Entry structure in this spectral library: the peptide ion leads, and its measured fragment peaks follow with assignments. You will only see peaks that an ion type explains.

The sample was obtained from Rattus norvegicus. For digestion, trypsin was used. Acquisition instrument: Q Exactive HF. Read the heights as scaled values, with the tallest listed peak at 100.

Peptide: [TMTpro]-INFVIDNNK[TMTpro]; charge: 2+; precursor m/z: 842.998
305.214 Th / 28 tag ion
390.304 Th / 20 a1
418.298 Th / 37 b1
451.320 Th / 19 y1
532.341 Th / 23 b2
565.363 Th / 14 y2
651.415 Th / 15 a3
662.378 Th / 4 b3-NH3
679.408 Th / 75 b3
750.483 Th / 11 a4
778.478 Th / 52 b4
794.432 Th / 35 y4
891.562 Th / 26 b5
907.516 Th / 32 y5
1006.588 Th / 46 b6
1120.634 Th / 10 b7
1153.654 Th / 10 y7
1234.676 Th / 7 b8
1250.670 Th / 5 y8-NH3
1267.697 Th / 19 y8
1684.989 Th / 100 precursor
Estimated confidence: 99%